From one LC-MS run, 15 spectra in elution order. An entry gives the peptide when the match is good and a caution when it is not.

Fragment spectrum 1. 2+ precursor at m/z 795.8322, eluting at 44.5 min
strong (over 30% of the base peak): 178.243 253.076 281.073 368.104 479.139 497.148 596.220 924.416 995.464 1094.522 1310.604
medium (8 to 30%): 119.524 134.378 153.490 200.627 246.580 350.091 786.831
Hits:
#1 C(pyrocam)HSEVAETTETSEK - low, 40%
Neutral mass: 1589.650 Da
Identified fragments: [(253.076, "a2"), (281.073, "b2"), (350.091, "b3-H2O"), (368.104, "b3"), (479.139, "b4-H2O"), (497.148, "b4"), (596.220, "b5"), (786.831, "prec-H2O^2"), (924.416, "y8"), (995.464, "y9"), (1094.522, "y10"), (1310.604, "y12")]

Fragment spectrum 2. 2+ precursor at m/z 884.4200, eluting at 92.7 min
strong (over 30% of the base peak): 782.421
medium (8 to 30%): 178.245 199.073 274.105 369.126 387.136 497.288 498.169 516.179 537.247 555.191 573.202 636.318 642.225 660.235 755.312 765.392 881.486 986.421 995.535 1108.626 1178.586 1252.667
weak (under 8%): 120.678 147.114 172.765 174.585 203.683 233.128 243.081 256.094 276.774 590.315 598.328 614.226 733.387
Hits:
#1 C(pyrocam)VGSEGSLNVPSTHNVK - medium, 75%
Neutral mass: 1766.825 Da
Identified fragments: [(147.114, "y1"), (243.081, "b2"), (256.094, "internal GSE-H2O"), (274.105, "internal GSE"), (369.126, "b4-H2O"), (387.136, "b4"), (497.288, "y4"), (498.169, "b5-H2O"), (516.179, "b5"), (537.247, "internal PSTHN"), (555.191, "b6-H2O"), (573.202, "b6"), (598.328, "y5"), (636.318, "internal PSTHNV"), (642.225, "b7-H2O"), (660.235, "b7"), (755.312, "b8-H2O"), (765.392, "y7-NH3"), (782.421, "y7"), (881.486, "y8"), (986.421, "b10"), (995.535, "y9"), (1108.626, "y10"), (1252.667, "y12")]

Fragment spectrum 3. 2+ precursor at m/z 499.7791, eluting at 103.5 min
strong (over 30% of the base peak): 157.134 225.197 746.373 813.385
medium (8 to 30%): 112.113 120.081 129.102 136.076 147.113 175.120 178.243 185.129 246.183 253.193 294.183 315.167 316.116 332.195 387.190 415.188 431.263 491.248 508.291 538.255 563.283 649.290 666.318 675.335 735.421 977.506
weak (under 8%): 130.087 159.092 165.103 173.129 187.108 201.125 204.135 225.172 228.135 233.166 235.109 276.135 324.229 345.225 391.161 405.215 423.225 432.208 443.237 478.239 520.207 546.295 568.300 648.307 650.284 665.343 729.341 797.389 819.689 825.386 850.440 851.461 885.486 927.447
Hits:
#1 (+26)-LIAEDVQGK - low, 60%
Neutral mass: 997.544 Da
Identified fragments: [(112.113, "a1"), (129.102, "y1-H2O"), (130.087, "y1-NH3"), (147.113, "y1"), (157.134, "internal IA-CO"), (185.129, "internal IA"), (187.108, "y2-NH3"), (204.135, "y2"), (225.197, "a2"), (228.135, "internal VQ"), (253.193, "b2"), (315.167, "y3-NH3"), (316.116, "internal AED"), (324.229, "b3"), (332.195, "y3"), (415.188, "internal AEDV"), (431.263, "y4"), (546.295, "y5"), (568.300, "b5"), (675.335, "y6"), (729.341, "y7-NH3"), (746.373, "y7")]

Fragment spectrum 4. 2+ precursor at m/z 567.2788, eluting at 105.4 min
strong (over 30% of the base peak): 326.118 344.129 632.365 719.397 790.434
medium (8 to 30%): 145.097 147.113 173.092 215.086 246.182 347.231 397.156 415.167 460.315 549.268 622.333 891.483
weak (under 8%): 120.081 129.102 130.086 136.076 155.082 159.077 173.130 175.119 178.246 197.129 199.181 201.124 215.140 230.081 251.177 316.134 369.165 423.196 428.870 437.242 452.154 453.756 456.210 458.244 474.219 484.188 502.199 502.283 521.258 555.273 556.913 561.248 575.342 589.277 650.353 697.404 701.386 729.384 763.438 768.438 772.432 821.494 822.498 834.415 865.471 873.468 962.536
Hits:
#1 C(pyrocam)VTASGDLTVK - medium, 75%
Neutral mass: 1132.543 Da
Identified fragments: [(129.102, "y1-H2O"), (130.086, "y1-NH3"), (145.097, "internal TA-CO"), (147.113, "y1"), (155.082, "internal TA-H2O"), (159.077, "internal AS"), (173.092, "internal TA"), (173.130, "internal VT-CO"), (197.129, "internal LT-H2O"), (201.124, "internal VT"), (215.086, "a2"), (215.140, "internal LT"), (246.182, "y2"), (316.134, "a3"), (326.118, "b3-H2O"), (344.129, "b3"), (347.231, "y3"), (397.156, "b4-H2O"), (415.167, "b4"), (437.242, "y9-H2O^2"), (460.315, "y4"), (484.188, "b5-H2O"), (502.199, "b5"), (575.342, "y5"), (632.365, "y6"), (701.386, "y7-H2O"), (719.397, "y7"), (790.434, "y8"), (873.468, "y9-H2O"), (891.483, "y9")]

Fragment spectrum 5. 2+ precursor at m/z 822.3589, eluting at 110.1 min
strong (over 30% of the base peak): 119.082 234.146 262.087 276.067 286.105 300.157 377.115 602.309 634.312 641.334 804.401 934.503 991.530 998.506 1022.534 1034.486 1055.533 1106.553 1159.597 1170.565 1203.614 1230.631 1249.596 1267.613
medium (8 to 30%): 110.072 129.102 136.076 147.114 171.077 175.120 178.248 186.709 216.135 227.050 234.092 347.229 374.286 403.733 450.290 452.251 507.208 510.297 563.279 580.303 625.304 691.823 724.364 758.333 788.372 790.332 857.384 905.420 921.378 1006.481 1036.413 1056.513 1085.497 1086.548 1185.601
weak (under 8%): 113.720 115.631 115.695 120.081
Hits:
#1 TC(cam)DPN(deam)GPLM(ox)MYISK - fairly high, 90%
#2 TC(cam)DPN(deam)GPLMM(ox)YISK - very low, 5%
The doubt is over which residue is modified.
Modified residues: carbamidomethylation on C2, deamidation on N5 and oxidation on M9 | Explained intensity: 52% | Protein's organism: Caenorhabditis elegans | Neutral mass: 1642.703 Da
Identified fragments for the leading candidate: [(129.102, "y1-H2O"), (136.076, "imm Y"), (147.114, "y1"), (216.135, "y2-H2O"), (234.092, "a2"), (234.146, "y2"), (262.087, "b2"), (347.229, "y3"), (377.115, "b3"), (510.297, "y4"), (602.309, "y11-CH4SO^2"), (625.304, "y11-H2O^2"), (634.312, "y11^2"), (641.334, "y5"), (691.823, "y12^2"), (788.372, "y6"), (991.530, "y9-CH4SO"), (998.506, "y8"), (1055.533, "y9"), (1106.553, "y10-CH4SO"), (1170.565, "y10"), (1203.614, "y11-CH4SO"), (1249.596, "y11-H2O"), (1267.613, "y11")]

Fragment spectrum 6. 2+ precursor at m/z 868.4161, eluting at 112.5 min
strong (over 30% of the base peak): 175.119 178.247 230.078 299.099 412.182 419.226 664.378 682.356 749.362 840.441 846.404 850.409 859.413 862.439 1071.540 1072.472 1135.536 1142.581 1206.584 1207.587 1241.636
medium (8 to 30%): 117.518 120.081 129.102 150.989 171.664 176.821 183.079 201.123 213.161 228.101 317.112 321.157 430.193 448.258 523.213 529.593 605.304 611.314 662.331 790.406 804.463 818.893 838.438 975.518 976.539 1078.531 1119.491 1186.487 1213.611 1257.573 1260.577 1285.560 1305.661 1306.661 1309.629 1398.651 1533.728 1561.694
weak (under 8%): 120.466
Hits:
#1 NDSIVAGGGAIEM(ox)ELSR with an M+1 precursor - fairly high, 85%
Modified residues: oxidation on M13 | Explained intensity: 29% | Neutral mass: 1734.818 Da (M+1 peak)
Identified fragments: [(175.119, "y1"), (230.078, "b2"), (299.099, "b3-H2O"), (317.112, "b3"), (412.182, "b4-H2O"), (430.193, "b4"), (859.413, "prec-NH3^2"), (1078.531, "y10"), (1135.536, "y11"), (1142.581, "y12-CH4SO"), (1206.584, "y12"), (1207.587, "y12+i"), (1305.661, "y13"), (1306.661, "y13+i")]

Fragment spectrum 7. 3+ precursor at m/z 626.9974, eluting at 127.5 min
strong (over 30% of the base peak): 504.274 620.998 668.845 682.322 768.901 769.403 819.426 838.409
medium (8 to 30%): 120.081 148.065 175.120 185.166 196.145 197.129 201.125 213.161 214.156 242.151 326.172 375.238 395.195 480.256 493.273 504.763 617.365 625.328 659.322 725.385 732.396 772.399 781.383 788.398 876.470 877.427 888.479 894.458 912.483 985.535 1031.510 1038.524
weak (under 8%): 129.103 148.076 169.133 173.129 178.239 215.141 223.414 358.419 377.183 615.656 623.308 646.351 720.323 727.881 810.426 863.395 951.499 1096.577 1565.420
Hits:
#1 QITSISIEPGVDIEVTR and a sodium ion in place of a proton (+21.982 Da), position not fixed by the fragments - fairly high, 90%
Protein's organism: Caenorhabditis elegans | Neutral mass: 1877.970 Da
Identified fragments: [(173.129, "internal SI-CO"), (175.120, "y1"), (197.129, "internal IT-H2O"), (201.125, "internal SI"), (214.156, "a2"), (215.141, "internal IT"), (242.151, "b2"), (326.172, "b3-NH3"), (375.238, "y3"), (493.273, "y9^2"), (617.365, "y5"), (620.998, "prec-H2O^3"), (625.328, "y11^2"), (668.845, "y12^2"), (725.385, "y13^2"), (732.396, "y6"), (768.901, "y14^2"), (769.403, "y14^2+i"), (810.426, "y15-H2O^2"), (819.426, "y15^2"), (877.427, "b8-NH3"), (888.479, "y8"), (894.458, "b8"), (985.535, "y9"), (1031.510, "b10-NH3")]

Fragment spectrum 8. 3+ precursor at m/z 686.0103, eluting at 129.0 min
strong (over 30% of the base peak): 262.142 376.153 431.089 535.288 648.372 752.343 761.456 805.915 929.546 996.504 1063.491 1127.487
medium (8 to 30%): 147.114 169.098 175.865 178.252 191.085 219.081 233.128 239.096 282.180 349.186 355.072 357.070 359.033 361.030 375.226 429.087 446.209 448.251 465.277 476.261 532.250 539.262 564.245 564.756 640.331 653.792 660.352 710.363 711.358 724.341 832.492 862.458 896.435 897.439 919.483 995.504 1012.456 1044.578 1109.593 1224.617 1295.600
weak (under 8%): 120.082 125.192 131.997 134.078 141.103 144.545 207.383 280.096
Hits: not identified
Neutral mass: 2055.009 Da

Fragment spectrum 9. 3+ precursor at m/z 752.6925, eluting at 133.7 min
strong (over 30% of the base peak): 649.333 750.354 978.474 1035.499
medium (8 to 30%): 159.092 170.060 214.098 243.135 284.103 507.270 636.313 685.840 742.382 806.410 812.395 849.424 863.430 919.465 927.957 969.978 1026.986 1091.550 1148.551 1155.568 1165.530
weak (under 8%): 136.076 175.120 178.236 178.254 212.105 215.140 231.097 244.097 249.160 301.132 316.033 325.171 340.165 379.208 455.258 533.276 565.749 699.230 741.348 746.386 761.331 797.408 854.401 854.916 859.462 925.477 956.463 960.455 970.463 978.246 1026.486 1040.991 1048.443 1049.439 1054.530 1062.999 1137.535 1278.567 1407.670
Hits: not identified
Neutral mass: 2255.056 Da

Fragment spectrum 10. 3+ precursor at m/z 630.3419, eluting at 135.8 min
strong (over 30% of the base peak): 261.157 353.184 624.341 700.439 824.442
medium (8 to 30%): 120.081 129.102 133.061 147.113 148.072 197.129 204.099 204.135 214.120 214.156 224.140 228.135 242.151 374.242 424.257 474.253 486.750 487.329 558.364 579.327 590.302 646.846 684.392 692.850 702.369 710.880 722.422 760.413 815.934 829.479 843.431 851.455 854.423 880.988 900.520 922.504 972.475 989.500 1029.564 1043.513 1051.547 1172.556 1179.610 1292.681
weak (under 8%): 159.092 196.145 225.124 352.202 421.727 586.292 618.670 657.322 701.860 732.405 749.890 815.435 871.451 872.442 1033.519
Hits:
#1 QLQVQIQEAEAAALLGGK plus a sodium ion in place of a proton (+21.982 Da), site not determined - fairly high, 90%
Protein's organism: Caenorhabditis elegans | Neutral mass: 1888.004 Da
Identified fragments: [(129.102, "y1-H2O"), (147.113, "y1"), (204.135, "y2"), (214.120, "internal AAA"), (214.156, "a2"), (224.140, "b2-H2O"), (225.124, "b2-NH3"), (228.135, "internal QV"), (242.151, "b2"), (261.157, "y3"), (352.202, "b3-H2O"), (353.184, "b3-NH3"), (374.242, "y4"), (487.329, "y5"), (558.364, "y6"), (579.327, "b5-H2O"), (590.302, "y12^2"), (624.341, "prec-H2O^3"), (646.846, "y13^2"), (700.439, "y8"), (702.369, "y14-NH3^2"), (710.880, "y14^2"), (760.413, "y15^2"), (815.435, "y16-H2O^2"), (815.934, "y16-NH3^2"), (824.442, "y16^2"), (829.479, "y9"), (880.988, "y17^2"), (900.520, "y10"), (972.475, "b8-NH3"), (989.500, "b8"), (1033.519, "y11-H2O"), (1043.513, "b9-NH3"), (1051.547, "y11"), (1172.556, "b10-NH3"), (1179.610, "y12"), (1292.681, "y13")]

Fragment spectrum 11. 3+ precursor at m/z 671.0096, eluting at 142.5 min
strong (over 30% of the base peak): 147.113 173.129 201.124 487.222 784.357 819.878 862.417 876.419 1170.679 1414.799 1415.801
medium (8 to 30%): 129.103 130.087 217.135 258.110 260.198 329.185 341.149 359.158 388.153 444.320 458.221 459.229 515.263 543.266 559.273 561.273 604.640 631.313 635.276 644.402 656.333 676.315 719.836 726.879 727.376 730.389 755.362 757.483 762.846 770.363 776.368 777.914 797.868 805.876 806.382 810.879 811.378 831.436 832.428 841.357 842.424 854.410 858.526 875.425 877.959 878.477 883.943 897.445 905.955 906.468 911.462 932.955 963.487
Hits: unidentified
Neutral mass: 2010.007 Da

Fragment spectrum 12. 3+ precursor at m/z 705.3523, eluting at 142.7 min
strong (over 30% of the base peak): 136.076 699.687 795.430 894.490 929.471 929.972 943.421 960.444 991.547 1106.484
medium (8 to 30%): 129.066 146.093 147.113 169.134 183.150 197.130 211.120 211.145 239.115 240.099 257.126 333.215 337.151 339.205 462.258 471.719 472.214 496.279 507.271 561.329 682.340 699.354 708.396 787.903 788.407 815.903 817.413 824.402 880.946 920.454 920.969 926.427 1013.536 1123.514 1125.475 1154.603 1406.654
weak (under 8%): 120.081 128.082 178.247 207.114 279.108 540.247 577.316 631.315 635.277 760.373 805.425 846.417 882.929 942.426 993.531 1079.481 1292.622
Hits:
#1 QQPLQLDDYPVSFVESVK with a sodium ion in place of a proton (+21.982 Da) (unlocalised) - fairly high, 90%
Protein's organism: Caenorhabditis elegans | Neutral mass: 2113.035 Da
Identified fragments: [(120.081, "imm F"), (136.076, "imm Y"), (147.113, "y1"), (169.134, "internal PV-CO"), (183.150, "internal PL-CO"), (197.130, "internal PV"), (211.145, "internal PL"), (239.115, "b2-H2O"), (240.099, "b2-NH3"), (257.126, "b2"), (333.215, "y3"), (337.151, "b3-NH3"), (339.205, "internal QPL"), (462.258, "y4"), (496.279, "y9^2"), (561.329, "y5"), (577.316, "b5-H2O"), (699.354, "prec-H2O^3"), (699.687, "prec-NH3^3"), (760.373, "y13^2"), (795.430, "y7"), (805.425, "b7-H2O"), (824.402, "y14^2"), (880.946, "y15^2"), (894.490, "y8"), (929.471, "y16^2"), (929.972, "y16^2+i"), (942.426, "b8-H2O"), (943.421, "b8-NH3"), (960.444, "b8"), (991.547, "y9"), (1106.484, "b9-NH3"), (1123.514, "b9"), (1154.603, "y10"), (1406.654, "b12")]

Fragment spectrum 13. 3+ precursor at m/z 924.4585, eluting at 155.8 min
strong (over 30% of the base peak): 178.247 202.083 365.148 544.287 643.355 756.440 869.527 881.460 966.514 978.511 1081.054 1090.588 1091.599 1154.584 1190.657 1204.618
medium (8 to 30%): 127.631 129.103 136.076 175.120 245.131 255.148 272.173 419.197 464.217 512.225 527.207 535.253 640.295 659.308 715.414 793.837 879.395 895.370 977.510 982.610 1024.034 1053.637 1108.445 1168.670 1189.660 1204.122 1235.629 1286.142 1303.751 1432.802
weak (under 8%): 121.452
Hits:
#1 SNYVFNDGIASVENADAILLVGTNPR and a sodium ion in place of a proton (+21.982 Da), position not fixed by the fragments - fairly high, 90%
Protein's organism: Caenorhabditis elegans | Neutral mass: 2770.354 Da
Identified fragments: [(136.076, "imm Y"), (175.120, "y1"), (202.083, "b2"), (255.148, "y2-NH3"), (272.173, "y2"), (365.148, "b3"), (464.217, "b4"), (544.287, "y5"), (643.355, "y6"), (756.440, "y7"), (869.527, "y8"), (881.460, "y17^2"), (966.514, "y19^2"), (982.610, "y9"), (1024.034, "y20^2"), (1053.637, "y10"), (1081.054, "y21^2"), (1154.584, "y22^2"), (1190.657, "y11"), (1204.122, "y23^2"), (1204.618, "y23^2+i")]

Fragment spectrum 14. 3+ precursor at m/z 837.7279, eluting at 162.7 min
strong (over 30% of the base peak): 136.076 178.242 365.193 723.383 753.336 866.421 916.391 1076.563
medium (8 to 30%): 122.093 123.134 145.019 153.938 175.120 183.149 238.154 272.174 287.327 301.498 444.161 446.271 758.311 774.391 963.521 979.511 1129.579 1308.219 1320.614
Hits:
#1 IMDC(cam)PADLIYNEPLLIC(cam)DW(kyn)R - low, 40%
Neutral mass: 2510.162 Da
Identified fragments: [(136.076, "imm Y"), (175.120, "y1"), (365.193, "y2"), (753.336, "y5"), (866.421, "y6"), (916.391, "b8"), (979.511, "y7"), (1076.563, "y8")]

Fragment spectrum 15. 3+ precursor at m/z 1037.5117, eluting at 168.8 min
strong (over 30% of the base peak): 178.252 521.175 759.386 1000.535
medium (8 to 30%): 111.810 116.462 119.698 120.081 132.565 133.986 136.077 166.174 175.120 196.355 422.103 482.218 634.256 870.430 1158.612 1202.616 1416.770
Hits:
#1 C(pyrocam)DYVISAFGSTLKEDAVLSALQPC(cam)QLNK - low, 40%
Neutral mass: 3109.513 Da
Identified fragments: [(120.081, "imm F"), (136.077, "imm Y"), (422.103, "b3"), (521.175, "b4"), (634.256, "b5"), (759.386, "y6"), (870.430, "y7-NH3"), (1000.535, "y8"), (1158.612, "y10")]

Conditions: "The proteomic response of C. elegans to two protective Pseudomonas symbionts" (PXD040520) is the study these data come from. Sample source (organism): Caenorhabditis elegans. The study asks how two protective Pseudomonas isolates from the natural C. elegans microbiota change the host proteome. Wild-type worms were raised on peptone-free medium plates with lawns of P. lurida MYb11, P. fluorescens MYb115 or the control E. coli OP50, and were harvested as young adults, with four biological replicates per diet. Sample details: material: whole body; genotype: wild type; treatment: Pseudomonas lurida MYb11; time: 12 h post L4 (young adult); medium: peptone-free medium plates. The digest was prepared with trypsin. Peptides were fragmented with HCD and the spectra were recorded on Orbitrap Fusion Lumos.